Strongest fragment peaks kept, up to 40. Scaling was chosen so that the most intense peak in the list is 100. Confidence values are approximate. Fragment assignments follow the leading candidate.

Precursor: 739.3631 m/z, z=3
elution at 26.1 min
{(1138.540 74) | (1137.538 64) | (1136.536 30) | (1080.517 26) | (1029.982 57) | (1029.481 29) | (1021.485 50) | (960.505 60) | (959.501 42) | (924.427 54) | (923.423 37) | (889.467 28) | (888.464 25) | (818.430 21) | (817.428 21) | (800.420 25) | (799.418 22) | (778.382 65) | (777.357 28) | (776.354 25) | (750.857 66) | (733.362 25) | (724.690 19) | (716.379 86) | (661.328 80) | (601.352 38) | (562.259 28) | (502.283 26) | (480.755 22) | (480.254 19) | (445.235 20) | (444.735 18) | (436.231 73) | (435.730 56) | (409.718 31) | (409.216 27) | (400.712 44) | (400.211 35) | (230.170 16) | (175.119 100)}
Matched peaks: nothing assigned
Best match: unidentified

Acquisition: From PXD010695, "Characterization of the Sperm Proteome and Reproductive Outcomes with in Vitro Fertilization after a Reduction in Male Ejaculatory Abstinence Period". The sample derives from Homo sapiens. Sample details: material: sperm from semen; clinical group: normal. The peptides come from proteins digested with trypsin. MS/MS on Orbitrap Fusion, fragmentation by HCD.